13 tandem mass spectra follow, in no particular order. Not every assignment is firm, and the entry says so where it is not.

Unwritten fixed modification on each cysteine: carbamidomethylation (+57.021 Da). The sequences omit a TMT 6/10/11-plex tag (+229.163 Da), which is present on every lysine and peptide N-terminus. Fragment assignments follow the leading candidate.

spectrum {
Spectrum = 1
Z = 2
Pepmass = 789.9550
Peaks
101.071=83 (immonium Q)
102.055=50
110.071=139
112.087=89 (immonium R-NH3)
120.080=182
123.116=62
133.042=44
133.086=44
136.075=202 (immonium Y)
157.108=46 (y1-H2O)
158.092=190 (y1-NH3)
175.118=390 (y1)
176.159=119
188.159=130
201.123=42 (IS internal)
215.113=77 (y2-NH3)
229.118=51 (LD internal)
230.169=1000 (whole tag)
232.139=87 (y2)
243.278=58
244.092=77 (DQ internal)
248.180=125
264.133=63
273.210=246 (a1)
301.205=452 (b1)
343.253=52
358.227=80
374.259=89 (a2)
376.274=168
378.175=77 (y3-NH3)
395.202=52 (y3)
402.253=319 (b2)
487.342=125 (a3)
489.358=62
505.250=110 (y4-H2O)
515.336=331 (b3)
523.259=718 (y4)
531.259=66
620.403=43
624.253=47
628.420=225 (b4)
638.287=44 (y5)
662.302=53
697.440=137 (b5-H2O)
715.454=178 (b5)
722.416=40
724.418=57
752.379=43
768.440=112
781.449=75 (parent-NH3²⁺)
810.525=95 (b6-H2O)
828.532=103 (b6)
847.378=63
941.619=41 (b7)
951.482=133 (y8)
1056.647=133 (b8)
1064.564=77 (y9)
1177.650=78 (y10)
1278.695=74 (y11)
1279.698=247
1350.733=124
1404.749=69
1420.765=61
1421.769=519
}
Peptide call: ATLISILDQYGR
Conf.: 99%
Lower-ranked matches: none in contention

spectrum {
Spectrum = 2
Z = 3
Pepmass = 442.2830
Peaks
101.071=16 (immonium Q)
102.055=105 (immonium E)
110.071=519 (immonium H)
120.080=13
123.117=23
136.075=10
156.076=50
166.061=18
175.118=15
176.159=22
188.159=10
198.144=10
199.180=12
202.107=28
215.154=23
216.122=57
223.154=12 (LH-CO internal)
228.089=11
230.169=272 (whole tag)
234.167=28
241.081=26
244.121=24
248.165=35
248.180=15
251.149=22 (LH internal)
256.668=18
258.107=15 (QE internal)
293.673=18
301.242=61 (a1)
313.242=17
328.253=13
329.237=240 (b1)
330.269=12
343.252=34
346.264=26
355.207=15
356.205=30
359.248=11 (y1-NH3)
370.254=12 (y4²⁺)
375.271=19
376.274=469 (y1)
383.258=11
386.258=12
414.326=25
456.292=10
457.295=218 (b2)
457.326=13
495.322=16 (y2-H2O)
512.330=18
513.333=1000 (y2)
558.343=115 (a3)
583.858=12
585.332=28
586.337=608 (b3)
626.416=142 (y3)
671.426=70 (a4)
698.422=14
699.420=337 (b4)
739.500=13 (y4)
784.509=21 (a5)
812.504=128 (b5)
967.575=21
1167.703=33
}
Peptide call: VQELLHK
Conf.: 70%
Lower-ranked matches: none in contention

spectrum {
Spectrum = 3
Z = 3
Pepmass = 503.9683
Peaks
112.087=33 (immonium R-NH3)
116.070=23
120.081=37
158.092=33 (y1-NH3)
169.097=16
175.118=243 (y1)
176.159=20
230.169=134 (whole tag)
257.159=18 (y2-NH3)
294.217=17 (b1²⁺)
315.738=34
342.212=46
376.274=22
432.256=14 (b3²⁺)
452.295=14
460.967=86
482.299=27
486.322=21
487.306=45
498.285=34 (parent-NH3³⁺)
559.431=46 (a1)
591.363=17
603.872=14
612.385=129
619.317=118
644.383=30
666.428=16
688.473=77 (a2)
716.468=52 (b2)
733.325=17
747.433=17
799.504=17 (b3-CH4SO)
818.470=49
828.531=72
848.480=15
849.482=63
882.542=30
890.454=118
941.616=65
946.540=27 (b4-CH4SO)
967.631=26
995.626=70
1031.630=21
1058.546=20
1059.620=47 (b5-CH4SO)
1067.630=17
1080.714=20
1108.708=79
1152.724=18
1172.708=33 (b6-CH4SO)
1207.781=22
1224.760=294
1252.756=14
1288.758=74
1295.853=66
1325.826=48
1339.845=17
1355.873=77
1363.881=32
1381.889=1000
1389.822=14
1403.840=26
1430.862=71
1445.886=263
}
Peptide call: KEM[Oxidation]M[Oxidation]IIVR
Conf.: 90%
Lower-ranked matches: none in contention

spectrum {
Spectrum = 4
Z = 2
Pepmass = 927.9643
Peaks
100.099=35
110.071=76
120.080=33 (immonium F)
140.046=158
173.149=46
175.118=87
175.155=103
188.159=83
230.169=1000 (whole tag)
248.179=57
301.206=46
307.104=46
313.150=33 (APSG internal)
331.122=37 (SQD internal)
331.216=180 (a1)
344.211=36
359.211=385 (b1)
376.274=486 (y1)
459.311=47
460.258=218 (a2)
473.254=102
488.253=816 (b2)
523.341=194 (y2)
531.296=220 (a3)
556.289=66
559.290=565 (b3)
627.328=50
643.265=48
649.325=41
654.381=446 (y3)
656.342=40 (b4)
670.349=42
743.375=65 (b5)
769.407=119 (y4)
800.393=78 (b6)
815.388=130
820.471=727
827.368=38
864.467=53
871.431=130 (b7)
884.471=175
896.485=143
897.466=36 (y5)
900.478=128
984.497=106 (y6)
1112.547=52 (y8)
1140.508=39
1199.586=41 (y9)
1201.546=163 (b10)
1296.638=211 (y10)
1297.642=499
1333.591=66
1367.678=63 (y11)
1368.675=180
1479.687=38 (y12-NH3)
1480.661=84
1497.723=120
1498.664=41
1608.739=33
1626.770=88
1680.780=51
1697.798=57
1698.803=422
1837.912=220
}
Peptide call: EEAPSGASQDMFK
Conf.: 99%
Lower-ranked matches: none in contention

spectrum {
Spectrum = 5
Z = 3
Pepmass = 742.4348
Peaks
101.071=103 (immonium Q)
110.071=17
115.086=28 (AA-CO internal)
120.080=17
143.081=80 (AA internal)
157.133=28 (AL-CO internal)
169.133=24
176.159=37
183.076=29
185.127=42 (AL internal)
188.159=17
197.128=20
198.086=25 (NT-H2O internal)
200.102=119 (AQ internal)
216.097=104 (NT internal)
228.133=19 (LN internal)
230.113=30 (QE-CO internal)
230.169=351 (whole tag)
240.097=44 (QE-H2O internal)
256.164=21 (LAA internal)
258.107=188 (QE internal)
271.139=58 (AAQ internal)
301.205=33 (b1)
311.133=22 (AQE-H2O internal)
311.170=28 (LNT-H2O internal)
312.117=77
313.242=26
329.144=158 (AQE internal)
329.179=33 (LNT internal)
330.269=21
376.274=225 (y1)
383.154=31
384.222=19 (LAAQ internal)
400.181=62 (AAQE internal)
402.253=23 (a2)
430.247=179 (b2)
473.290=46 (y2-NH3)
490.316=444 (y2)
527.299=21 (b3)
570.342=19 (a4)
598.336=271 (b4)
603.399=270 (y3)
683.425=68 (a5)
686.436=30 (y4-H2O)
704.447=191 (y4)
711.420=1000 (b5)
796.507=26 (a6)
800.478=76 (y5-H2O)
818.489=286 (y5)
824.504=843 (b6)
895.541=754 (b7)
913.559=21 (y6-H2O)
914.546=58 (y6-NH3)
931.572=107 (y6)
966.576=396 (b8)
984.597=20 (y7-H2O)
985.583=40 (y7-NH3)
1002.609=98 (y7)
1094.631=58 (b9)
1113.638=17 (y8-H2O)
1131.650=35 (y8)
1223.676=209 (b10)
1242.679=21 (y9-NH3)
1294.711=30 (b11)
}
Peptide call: AEPALLAAQEALNTLNK
Conf.: 99%
Lower-ranked matches: none in contention

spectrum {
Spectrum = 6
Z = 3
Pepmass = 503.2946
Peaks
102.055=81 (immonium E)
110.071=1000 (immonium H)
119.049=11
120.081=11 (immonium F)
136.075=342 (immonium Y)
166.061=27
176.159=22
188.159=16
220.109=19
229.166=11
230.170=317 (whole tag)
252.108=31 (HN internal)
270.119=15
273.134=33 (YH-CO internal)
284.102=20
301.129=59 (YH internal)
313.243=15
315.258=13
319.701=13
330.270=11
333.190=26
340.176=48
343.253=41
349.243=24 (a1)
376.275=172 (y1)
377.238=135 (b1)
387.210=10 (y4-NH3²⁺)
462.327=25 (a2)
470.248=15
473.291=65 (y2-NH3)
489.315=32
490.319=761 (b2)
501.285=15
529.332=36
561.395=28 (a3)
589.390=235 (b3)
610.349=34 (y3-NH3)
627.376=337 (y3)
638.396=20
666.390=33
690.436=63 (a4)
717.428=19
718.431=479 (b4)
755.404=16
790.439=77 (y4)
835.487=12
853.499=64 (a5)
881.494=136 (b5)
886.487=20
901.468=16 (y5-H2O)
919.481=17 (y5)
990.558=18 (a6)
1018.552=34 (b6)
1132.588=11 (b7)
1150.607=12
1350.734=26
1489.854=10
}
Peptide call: FLVEYHNK
Conf.: 99%
Lower-ranked matches: none in contention

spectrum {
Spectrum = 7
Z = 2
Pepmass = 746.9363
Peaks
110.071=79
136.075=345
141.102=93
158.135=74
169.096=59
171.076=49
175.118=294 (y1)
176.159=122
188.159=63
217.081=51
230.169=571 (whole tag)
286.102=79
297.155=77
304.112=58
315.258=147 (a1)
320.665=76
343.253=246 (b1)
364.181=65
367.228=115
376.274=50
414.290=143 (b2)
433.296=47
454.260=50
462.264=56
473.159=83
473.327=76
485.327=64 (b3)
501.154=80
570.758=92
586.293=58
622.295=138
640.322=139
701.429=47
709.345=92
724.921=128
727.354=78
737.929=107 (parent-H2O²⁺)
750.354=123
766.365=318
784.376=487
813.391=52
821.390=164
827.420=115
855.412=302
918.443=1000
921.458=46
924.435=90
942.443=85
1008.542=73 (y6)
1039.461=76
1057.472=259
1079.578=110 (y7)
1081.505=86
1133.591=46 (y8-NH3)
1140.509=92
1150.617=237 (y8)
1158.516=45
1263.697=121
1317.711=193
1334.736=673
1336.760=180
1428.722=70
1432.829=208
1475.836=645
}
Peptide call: LAACTTNKR
Conf.: 90%
Lower-ranked matches: none in contention

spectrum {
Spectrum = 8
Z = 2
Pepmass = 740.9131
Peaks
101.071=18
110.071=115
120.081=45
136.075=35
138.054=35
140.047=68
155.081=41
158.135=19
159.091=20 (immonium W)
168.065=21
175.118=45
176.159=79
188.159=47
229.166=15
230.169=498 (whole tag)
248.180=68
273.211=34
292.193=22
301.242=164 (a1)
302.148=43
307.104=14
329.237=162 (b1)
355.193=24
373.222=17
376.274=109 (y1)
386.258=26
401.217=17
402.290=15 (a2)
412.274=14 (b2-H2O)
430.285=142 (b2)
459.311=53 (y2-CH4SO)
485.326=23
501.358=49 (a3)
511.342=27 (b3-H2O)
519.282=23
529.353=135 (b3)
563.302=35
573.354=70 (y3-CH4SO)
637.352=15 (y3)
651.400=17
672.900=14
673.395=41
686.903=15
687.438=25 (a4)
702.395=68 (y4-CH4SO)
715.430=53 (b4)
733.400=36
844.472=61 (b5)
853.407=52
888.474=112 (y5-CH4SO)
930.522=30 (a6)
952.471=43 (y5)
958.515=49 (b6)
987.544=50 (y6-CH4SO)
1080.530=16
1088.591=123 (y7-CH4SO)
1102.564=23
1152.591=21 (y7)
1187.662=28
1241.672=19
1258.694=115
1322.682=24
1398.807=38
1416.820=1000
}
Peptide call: VTVWENM[Oxidation]K
Conf.: 99%
Lower-ranked matches: none in contention

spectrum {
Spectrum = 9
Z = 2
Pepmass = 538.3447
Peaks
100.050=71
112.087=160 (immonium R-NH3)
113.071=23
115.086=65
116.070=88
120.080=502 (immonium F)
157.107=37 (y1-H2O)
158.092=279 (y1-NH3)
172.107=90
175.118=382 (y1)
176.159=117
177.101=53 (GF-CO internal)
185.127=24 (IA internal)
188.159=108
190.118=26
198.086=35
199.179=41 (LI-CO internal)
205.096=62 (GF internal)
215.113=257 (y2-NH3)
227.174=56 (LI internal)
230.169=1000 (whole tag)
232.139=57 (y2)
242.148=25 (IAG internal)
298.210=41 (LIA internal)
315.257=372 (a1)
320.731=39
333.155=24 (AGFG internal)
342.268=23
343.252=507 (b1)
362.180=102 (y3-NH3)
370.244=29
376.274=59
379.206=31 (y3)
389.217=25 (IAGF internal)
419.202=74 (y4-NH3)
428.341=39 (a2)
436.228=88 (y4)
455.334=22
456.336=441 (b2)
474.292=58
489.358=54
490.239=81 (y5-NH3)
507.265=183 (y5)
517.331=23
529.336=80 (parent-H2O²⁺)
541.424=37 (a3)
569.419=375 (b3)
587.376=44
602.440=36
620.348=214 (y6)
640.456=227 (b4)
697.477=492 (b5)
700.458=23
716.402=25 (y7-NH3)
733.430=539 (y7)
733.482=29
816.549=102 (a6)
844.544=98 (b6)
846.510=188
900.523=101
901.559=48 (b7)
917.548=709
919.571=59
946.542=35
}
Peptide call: ILIAGFGR
Conf.: 99%
Lower-ranked matches: none in contention

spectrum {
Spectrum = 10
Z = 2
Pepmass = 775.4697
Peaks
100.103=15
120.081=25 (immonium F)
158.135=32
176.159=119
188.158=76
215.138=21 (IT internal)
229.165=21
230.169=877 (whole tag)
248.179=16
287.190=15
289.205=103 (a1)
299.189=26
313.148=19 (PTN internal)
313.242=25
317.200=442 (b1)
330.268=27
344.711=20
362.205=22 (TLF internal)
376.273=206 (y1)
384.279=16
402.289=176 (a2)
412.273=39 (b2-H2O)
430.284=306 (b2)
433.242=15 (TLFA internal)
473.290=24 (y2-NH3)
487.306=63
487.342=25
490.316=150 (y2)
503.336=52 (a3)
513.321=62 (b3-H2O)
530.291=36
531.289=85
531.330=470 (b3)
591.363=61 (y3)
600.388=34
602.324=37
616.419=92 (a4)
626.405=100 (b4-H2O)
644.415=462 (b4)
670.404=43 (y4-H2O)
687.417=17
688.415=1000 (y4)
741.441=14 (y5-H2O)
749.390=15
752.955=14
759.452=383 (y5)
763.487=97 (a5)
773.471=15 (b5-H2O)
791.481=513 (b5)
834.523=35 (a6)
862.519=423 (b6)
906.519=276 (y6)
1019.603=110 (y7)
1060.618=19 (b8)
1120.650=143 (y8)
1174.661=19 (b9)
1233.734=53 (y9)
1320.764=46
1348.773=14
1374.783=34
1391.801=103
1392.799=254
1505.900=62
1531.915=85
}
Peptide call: SITLFAPTNK
Conf.: 99%
Lower-ranked matches: none in contention

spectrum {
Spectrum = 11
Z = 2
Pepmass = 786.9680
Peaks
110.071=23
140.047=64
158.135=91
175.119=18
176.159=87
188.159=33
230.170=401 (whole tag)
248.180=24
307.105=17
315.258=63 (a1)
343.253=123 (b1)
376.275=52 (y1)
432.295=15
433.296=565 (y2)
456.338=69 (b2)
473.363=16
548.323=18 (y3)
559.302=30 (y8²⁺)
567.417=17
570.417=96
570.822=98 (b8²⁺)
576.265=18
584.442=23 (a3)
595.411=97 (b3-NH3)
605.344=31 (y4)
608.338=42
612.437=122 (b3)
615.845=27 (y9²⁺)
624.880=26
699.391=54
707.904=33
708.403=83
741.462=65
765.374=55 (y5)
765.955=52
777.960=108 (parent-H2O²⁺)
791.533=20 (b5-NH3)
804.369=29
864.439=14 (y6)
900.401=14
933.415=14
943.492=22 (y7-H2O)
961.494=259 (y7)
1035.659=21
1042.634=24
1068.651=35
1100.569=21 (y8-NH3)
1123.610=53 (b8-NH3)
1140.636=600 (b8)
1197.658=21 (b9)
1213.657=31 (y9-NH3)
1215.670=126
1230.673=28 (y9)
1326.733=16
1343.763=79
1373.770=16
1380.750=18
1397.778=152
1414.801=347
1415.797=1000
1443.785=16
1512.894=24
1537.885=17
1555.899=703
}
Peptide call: ILRPVCGDGK
Conf.: 99%
Lower-ranked matches: none in contention

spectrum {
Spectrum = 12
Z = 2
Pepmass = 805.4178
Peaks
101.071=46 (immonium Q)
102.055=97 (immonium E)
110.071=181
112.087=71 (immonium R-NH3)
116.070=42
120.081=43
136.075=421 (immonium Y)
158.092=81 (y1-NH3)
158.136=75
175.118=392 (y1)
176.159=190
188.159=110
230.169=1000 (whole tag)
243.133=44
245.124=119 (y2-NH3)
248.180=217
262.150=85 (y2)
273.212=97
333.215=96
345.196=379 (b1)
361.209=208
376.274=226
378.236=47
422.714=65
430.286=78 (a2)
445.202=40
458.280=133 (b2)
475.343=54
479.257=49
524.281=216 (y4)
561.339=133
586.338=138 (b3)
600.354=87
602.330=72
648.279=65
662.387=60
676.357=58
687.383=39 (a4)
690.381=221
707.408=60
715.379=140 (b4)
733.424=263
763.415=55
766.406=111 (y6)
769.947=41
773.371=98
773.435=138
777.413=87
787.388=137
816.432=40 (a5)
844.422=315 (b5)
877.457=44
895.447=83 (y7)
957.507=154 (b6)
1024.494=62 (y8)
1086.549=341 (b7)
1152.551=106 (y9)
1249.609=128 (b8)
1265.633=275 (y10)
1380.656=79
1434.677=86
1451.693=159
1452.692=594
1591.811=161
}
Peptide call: DLQEELEYVSR
Conf.: 99%
Lower-ranked matches: none in contention

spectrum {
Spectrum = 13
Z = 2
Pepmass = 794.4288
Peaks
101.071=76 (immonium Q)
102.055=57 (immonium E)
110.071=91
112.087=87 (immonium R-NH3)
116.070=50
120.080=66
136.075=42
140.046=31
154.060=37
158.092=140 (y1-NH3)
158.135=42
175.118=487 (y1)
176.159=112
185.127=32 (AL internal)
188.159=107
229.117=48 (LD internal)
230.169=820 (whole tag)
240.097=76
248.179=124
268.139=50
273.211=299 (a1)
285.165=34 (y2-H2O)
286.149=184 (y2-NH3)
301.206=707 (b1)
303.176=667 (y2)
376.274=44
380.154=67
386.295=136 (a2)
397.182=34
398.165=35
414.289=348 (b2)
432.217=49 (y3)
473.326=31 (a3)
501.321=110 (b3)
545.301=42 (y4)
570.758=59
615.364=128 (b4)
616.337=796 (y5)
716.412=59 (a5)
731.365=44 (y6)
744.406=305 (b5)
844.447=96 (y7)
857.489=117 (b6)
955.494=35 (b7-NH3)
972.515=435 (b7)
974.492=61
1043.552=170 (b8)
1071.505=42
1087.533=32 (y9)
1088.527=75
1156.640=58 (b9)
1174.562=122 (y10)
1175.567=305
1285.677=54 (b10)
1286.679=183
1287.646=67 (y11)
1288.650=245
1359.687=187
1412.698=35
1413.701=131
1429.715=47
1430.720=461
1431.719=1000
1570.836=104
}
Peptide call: AISNELDALEQR
Conf.: 99%
Lower-ranked matches: none in contention

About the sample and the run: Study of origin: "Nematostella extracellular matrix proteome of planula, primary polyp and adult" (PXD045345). Species: Nematostella vectensis. The peptides come from proteins digested with trypsin. The spectra were recorded on Q Exactive.